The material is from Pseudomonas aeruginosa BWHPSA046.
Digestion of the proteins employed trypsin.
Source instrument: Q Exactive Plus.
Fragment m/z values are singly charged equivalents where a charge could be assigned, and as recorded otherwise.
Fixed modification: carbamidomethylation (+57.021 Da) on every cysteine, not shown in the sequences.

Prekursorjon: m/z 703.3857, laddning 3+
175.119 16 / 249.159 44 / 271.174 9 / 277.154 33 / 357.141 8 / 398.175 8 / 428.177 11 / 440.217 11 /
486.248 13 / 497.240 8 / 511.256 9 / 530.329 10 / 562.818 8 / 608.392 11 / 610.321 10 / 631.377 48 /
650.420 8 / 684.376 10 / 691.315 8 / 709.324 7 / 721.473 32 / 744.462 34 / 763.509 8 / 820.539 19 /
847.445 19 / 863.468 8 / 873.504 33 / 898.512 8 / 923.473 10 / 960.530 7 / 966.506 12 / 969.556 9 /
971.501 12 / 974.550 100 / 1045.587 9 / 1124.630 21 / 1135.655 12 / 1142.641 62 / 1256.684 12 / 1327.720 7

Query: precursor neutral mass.
2107.135 Da, from (m/z − 1.00728) × 3.

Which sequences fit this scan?
1) IYYAVK[Carbamyl]ANPATEITELLR (90%)

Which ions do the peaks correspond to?
974.550 y8; 1142.641 y10; 631.377 y5; 249.159 a2; 744.462 y6; 873.504 y7; 277.154 b2; 1124.630 y10-H2O; 175.119 y1; 966.506 b8; 1256.684 y11; 440.217 b3; 610.321 b5; 530.329 y4; 1045.587 y9; 271.174 y2-NH3; 511.256 b4; 497.240 int(YYAV); 562.818 y10-H2O++; 1327.720 y12

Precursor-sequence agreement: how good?
The error is +1.9 ppm relative to the theoretical m/z of 703.3844.

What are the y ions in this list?
y1, y4, y5, y6, y7, y8, y9, y10, y11 and y12.

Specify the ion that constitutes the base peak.
The ion y8 accounts for m/z 974.550: the last 8 residues (TEITELLR), charge 1+.